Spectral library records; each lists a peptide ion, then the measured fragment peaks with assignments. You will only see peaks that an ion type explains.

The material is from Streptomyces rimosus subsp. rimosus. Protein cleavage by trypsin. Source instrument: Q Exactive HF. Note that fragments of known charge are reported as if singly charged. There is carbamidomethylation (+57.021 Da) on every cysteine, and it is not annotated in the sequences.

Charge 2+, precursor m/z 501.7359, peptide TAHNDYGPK
70.066 45 immonium P
74.061 5 a1
84.082 34 immonium K-NH3
110.072 100 immonium H
129.103 48 y1-H2O
145.098 38 a2
147.113 16 y1
173.092 8 b2
209.105 7 internal-AH
244.167 27 y2
252.110 5 internal-HN
290.146 10 y5^2
292.141 4 b3-H2O
301.188 19 y3
310.152 9 b3
367.136 12 internal-HND
407.182 7 y7-NH3^2
451.211 16 y8^2
464.252 23 y4
693.325 37 y6
830.380 98 y7
Estimated confidence: 99%

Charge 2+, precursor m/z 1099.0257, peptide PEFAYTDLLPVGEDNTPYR
175.120 5 y1
199.108 4 a2
227.103 14 b2
374.172 16 b3
417.213 4 a4
435.240 4 y3
445.210 12 b4
580.280 7 a5
608.275 5 b5
650.327 10 y5
691.309 3 b6-H2O
709.318 2 b6
765.358 4 y6
806.349 3 b7-H2O
824.345 11 b7
909.435 3 a8
919.422 3 b8-H2O
937.430 7 b8
951.417 7 y8
1050.512 5 b9
1130.518 4 y10-NH3
1147.541 100 y10
1260.625 20 y11
1373.717 12 y12
1488.739 15 y13
1589.785 21 y14
1752.849 12 y15
1823.900 3 y16
1970.949 4 y17
Estimated confidence: 99%

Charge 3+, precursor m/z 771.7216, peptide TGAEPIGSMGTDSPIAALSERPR
159.077 12 b2
175.120 4 y1
183.150 11 internal-PI-CO
185.093 3 internal-SP
201.087 5 internal-AE
211.145 4 internal-PI
230.114 14 b3
272.173 2 y2
331.162 3 a4
359.157 6 b4
428.274 2 y3
969.005 2 y19-H2O^2
1109.651 3 y10
1196.678 31 y11
1311.705 3 y12
1412.750 3 y13
1469.774 21 y14
1600.814 13 y15
1687.845 15 y16
1726.855 5 y17-H2O
1744.870 75 y17
1857.953 19 y18
1937.989 7 y19-NH3
1955.006 100 y19
2084.055 3 y20
Estimated confidence: 99%

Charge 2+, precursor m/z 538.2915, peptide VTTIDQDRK
84.082 19 immonium K-NH3
86.097 32 immonium L/I
88.040 11 immonium D
129.103 22 y1-H2O
130.086 9 y1-NH3
147.113 16 y1
173.129 52 a2
183.113 16 b2-H2O
201.124 40 b2
216.099 18 internal-DQ-CO
244.094 10 internal-DQ
284.162 27 b3-H2O
303.213 22 y2
387.710 12 y6^2
529.279 10 parent-H2O^2
546.296 100 y4
661.327 65 y5
774.410 42 y6
875.461 98 y7
976.507 45 y8
Estimated confidence: 99%

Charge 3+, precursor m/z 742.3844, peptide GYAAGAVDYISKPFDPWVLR
175.120 11 y1
193.098 54 a2
200.103 9 internal-AAG
216.135 9 internal-SK
221.093 40 b2
271.141 4 internal-AAGA
279.098 5 internal-DY
286.140 6 internal-AVD
292.130 28 b3
343.162 5 internal-GAVD
378.166 5 internal-VDY
670.405 100 y5
785.427 5 y6
818.430 5 y13^2
1029.554 80 y8
1157.654 12 y9
1244.682 38 y10
1357.764 12 y11
1520.823 8 y12
1734.930 5 y14
1862.988 16 y16
1934.018 11 y17
Estimated confidence: 99%